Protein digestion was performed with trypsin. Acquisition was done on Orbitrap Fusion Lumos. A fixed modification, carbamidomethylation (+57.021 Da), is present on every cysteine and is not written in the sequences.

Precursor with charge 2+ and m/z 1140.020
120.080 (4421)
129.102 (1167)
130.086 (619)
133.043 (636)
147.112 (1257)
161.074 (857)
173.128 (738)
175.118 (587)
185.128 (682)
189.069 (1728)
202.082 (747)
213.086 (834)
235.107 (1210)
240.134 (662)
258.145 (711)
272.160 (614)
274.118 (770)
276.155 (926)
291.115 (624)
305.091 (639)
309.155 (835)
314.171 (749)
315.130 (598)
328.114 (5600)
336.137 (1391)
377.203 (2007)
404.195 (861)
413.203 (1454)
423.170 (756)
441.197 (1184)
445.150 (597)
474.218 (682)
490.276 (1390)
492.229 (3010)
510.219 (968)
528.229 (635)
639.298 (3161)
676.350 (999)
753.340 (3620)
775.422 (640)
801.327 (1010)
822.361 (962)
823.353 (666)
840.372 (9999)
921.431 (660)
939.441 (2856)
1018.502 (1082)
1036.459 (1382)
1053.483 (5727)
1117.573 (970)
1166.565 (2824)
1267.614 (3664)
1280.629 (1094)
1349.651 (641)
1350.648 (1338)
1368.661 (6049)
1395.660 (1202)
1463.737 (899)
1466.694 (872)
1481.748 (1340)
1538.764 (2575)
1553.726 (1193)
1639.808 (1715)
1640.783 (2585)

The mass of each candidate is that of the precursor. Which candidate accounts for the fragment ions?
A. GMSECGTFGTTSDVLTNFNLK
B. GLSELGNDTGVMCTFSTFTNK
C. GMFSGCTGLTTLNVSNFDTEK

Option C, GMFSGCTGLTTLNVSNFDTEK.

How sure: 99%
Annotated peaks: 840.372 y(7); 1368.661 y(12); 1053.483 y(9); 120.080 immonium F; 1267.614 y(11); 753.340 y(6); 639.298 y(5); 492.229 y(4); 939.441 y(8); 1166.565 y(10); 1538.764 y(14); 377.203 y(3); 189.069 b(2); 1639.808 y(15); 336.137 b(3); 1036.459 y(9)-NH3; 1481.748 y(13); 1350.648 y(12)-H2O; 147.112 y(1); 235.107 int FS; 129.102 y(1)-H2O; 822.361 y(7)-H2O; 276.155 y(2); 1463.737 y(13)-H2O; 161.074 a(2); 423.170 b(4); 202.082 int SN; 258.145 y(2)-H2O; 474.218 y(4)-H2O; 823.353 y(7)-NH3; 921.431 y(8)-H2O; 305.091 int SGC; 133.043 immonium C(cam); 130.086 y(1)-NH3; 272.160 int TGL